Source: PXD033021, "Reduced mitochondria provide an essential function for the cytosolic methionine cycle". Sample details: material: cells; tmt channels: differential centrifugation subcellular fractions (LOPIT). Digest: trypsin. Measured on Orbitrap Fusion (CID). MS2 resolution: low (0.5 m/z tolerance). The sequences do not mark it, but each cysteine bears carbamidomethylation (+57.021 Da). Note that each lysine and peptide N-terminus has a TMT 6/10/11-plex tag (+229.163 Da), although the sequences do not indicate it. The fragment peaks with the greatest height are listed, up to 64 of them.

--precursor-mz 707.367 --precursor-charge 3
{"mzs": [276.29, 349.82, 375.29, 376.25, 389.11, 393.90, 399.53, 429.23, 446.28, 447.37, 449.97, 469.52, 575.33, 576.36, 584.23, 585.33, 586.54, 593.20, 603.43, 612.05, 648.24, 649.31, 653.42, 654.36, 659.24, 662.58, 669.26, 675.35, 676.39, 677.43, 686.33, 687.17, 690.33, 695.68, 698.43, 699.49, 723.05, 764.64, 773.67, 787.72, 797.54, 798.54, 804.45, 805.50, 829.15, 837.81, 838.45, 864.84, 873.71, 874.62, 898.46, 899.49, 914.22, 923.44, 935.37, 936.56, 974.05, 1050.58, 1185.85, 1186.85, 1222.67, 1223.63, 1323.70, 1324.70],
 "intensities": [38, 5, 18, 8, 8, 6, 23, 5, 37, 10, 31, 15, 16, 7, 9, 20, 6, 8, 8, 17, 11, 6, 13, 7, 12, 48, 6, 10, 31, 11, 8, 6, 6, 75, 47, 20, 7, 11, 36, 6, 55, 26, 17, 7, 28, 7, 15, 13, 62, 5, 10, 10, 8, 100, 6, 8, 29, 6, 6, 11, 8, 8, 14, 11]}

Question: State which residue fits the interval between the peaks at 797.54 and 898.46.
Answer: Between the peaks lies a gap of 100.92, matching threonine (T), for which the residue mass is 101.05.

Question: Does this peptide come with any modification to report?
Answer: No, nothing to report.

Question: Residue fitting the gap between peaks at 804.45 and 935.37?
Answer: For a gap of 130.92, the match is methionine (M), with residue mass 131.04.

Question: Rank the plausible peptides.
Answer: ALGNIVTGDDMQTEAVTR
ID confidence: very strong

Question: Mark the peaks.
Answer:
y2 276.29
b5^2 349.82
y3 375.29
b6^2 399.53
y4-17 429.23
y4 446.28
y4 iso1 447.37
b7^2 449.97
y5 575.33
y5 iso1 576.36
b4 585.33
b10^2 593.20
y11^2 612.05
y12-18^2 653.42
b11^2 or y6-17 659.24
y12^2 662.58
y6 676.39
y6 iso1 677.43
b5 698.43
b5 iso1 699.49
b12^2 723.05
b13-18^2 764.64
b13^2 773.67
b6 797.54
b6 iso1 798.54
y7 804.45
y7 iso1 805.50
b14-18^2 829.15
b14^2 837.81
b15^2 873.71
b7 898.46
b16-18^2 914.22
b16^2 923.44
y8 935.37
y9 1050.58
b10 1185.85
y11 1222.67
y11 iso1 1223.63
y12 1323.70
y12 iso1 1324.70

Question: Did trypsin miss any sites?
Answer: Missed cleavages: none.

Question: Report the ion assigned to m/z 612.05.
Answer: Identity of m/z 612.05: y11^2 - the last 11 residues (GDDMQTEAVTR), charge 2+.

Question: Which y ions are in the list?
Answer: y2, y3, y4, y5, y6, y7, y8, y9, y11 and y12.